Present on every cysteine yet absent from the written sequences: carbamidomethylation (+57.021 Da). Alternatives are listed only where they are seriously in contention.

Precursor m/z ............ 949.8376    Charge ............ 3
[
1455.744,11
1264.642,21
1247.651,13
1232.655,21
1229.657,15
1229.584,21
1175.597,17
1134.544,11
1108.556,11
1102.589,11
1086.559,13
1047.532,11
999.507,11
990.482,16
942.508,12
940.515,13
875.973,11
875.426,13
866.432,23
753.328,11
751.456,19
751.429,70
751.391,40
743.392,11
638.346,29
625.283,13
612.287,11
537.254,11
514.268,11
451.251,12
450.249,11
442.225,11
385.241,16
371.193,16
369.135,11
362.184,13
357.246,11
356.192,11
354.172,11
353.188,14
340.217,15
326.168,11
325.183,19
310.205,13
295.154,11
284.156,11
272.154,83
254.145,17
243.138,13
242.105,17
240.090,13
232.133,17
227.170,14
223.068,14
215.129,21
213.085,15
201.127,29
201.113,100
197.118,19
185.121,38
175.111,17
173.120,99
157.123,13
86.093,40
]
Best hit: TVAILEQLTEEQLDREIDLTSAFGR [90%]
Mass error: +8.7 ppm | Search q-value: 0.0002 | Source protein: Uncharacterized protein YjoA (yjoA, O34334) | Position in protein: 89-113 | Measured neutral mass: 2846.491 Da | Order not shown by the fragments: T1-V2, E6-L8, T9-E10, E11-D14, E16-I17, L19-S21, A22-R25
Peak assignments: 201.13 -> b2, 254.15 -> b3-H2O, 272.15 -> b3, 357.25 -> a4, 362.18 -> y3-NH3, 385.24 -> b4, 450.25 -> y4, 751.39 -> y7, 866.43 -> y8, 875.43 -> y15++, 990.48 -> y17++, 1108.56 -> y10, 1175.60 -> y20++, 1247.65 -> y11-NH3, 1264.64 -> y11

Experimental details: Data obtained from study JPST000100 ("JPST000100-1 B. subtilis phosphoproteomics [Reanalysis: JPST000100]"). The biological material was derived from Bacillus subtilis. The proteins underwent trypsin digestion. Measured on TripleTOF 5600.